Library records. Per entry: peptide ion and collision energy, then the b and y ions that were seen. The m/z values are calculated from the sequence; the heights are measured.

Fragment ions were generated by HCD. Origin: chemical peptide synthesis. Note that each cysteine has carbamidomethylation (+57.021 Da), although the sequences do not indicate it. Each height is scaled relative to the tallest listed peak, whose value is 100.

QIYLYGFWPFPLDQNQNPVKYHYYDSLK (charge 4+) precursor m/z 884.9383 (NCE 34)
1111.547;100 (y18(2+))
885.451;95 (b7)
347.229;56 (y3)
242.150;53 (b2)
405.213;51 (b3)
625.319;43 (y5)
788.383;41 (y6)
741.367;37 (y18(3+))
1088.505;34 (y8)
925.441;32 (y7)
1412.704;29 (b11)
1412.721;29 (y11)
147.113;29 (y1)
1006.479;28 (y16(2+))
1233.608;27 (y20(2+))
462.256;25 (y4)
1216.600;20 (y9)
1071.530;19 (b8)
518.297;17 (b4)
738.382;15 (b6)
1185.082;13 (y19(2+))
948.966;13 (y15(2+))
260.197;12 (y2)
1063.021;11 (y17(2+))
790.390;10 (y19(3+))
681.361;10 (b5)
1526.764;10 (y12)
1225.121;8 (b20(2+))
706.864;7 (y11(2+))
1315.651;4 (b10)
1315.668;4 (y10)
544.756;3 (y8(2+))

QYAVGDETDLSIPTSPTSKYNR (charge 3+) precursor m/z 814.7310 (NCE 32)
1150.585;100 (y10)
575.796;40 (y10(2+))
865.453;21 (y7)
363.166;17 (b3)
990.979;12 (y18(2+))
952.485;11 (y8)
292.129;11 (b2)
1350.701;9 (y12)
1053.532;8 (y9)
476.746;7 (y8(2+))
433.230;6 (y7(2+))
175.119;6 (y1)
1263.669;6 (y11)
1076.032;5 (y20(2+))
1040.513;4 (y19(2+))
632.338;4 (y11(2+))
452.225;4 (y3)
527.270;3 (y9(2+))
732.396;3 (y13(2+))
979.400;3 (b9)
580.320;2 (y4)
675.854;2 (y12(2+))
840.434;2 (y15(2+))
789.910;2 (y14(2+))
289.162;2 (y2)

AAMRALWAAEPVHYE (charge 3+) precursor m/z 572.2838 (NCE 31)
644.304;100 (y5)
448.183;60 (y3)
614.344;58 (b6)
148.060;54 (y1)
800.424;46 (b7)
871.461;46 (b8)
436.234;41 (b8(2+))
322.656;33 (y5(2+))
844.384;33 (y7)
942.498;26 (b9)
400.715;18 (b7(2+))
915.421;18 (y8)
143.081;12 (b2)
311.124;10 (y2)
501.260;9 (b5)
786.885;8 (y13(2+))
547.251;8 (y4)
430.223;7 (b4)
471.753;6 (b9(2+))
1071.540;6 (b10)

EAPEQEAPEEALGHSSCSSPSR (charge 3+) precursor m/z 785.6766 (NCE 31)
800.855;100 (y15(2+))
427.182;59 (b4)
836.373;46 (y16(2+))
1061.443;34 (y10)
900.894;30 (y17(2+))
201.087;29 (b2)
867.362;27 (y8)
1600.702;22 (y15)
1004.421;15 (y9)
1174.527;15 (y11)
780.331;13 (y7)
1245.564;12 (y12)
359.204;10 (y3)
623.286;8 (y12(2+))
175.119;6 (y1)
687.807;6 (y13(2+))
531.225;6 (y10(2+))
502.714;5 (y9(2+))
693.298;5 (y6)
298.140;5 (b3)
533.268;5 (y5)
1374.607;5 (y13)
587.767;4 (y11(2+))
446.236;4 (y4)
752.328;4 (y14(2+))
755.321;3 (b7)
555.241;3 (b5)
684.284;3 (b6)
1503.649;2 (y14)
1671.739;2 (y16)
262.151;1 (y2)

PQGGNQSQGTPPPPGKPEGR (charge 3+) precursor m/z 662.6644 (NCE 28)
516.285;100 (y10(2+))
955.423;18 (b10)
934.510;16 (y9)
467.759;15 (y9(2+))
1031.563;13 (y10)
419.233;11 (y8(2+))
837.458;11 (y8)
880.937;9 (y18(2+))
740.405;6 (y7)
226.119;5 (b2)
854.375;5 (b9)
797.354;3 (b8)
458.236;3 (y4)
582.263;2 (b6)
232.140;2 (y2)
852.427;2 (y17(2+))

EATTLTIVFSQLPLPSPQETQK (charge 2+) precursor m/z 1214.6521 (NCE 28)
1124.595;100 (y10)
914.458;56 (y8)
730.373;26 (y6)
1237.679;26 (y11)
1599.838;22 (y14)
1304.710;20 (b12)
1452.769;18 (y13)
1698.906;16 (y15)
1698.931;16 (b16)
829.467;11 (b8)
1365.737;7 (y12)
617.314;6 (b6)
976.535;5 (b9)
1191.626;5 (b11)
516.266;4 (b5)
1063.567;4 (b10)
1027.542;4 (y9)
376.219;3 (y3)
1811.990;3 (y16)
1913.038;3 (y17)
505.262;2 (y4)
817.405;2 (y7)
275.171;2 (y2)
1514.846;2 (b14)
302.135;1 (b3)
147.113;1 (y1)
403.182;1 (b4)

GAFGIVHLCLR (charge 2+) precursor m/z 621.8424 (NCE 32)
797.445;100 (y6)
698.377;92 (y5)
967.551;50 (y8)
557.813;47 (y9(2+))
333.156;43 (b4)
561.318;35 (y4)
484.279;34 (y8(2+))
349.692;29 (y5(2+))
399.226;26 (y6(2+))
448.234;17 (y3)
910.529;16 (y7)
175.119;12 (y1)
446.240;12 (b5)
1114.619;10 (y9)
276.134;9 (b3)
455.768;9 (y7(2+))
682.367;8 (b7)
288.203;3 (y2)
795.451;3 (b8)
593.332;2 (y10(2+))
129.066;2 (b2)

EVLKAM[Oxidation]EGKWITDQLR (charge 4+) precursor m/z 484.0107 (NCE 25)
531.280;100 (y13(3+))
531.289;100 (y4)
568.975;91 (y14(3+))
632.336;28 (y5)
416.262;22 (y3)
288.203;12 (y2)
732.369;11 (y12(2+))
623.333;10 (y10(2+))
558.812;7 (y9(2+))
488.582;7 (y12(3+))
316.672;5 (y5(2+))
745.420;4 (y6)
175.119;4 (y1)
601.998;3 (y15(3+))
266.148;2 (y4(2+))
931.500;2 (y7)
229.118;2 (b2)
696.851;2 (y11(2+))
466.253;2 (y7(2+))
759.387;2 (b13(2+))
464.903;2 (y11(3+))
530.301;1 (y8(2+))
208.634;1 (y3(2+))
796.417;1 (y13(2+))
594.808;1 (b10(2+))
468.251;1 (b12(3+))
373.214;1 (y6(2+))
701.874;1 (b12(2+))

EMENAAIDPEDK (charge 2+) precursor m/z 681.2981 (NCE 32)
488.235;100 (y4)
787.383;42 (y7)
603.262;33 (y5)
716.346;26 (y6)
972.463;19 (y9)
858.420;17 (y8)
262.140;15 (y2)
1101.506;13 (y10)
261.090;10 (b2)
575.213;5 (b5)
390.133;3 (b3)
391.182;3 (y3)
147.113;2 (y1)
646.250;2 (b6)
504.176;1 (b4)
759.334;1 (b7)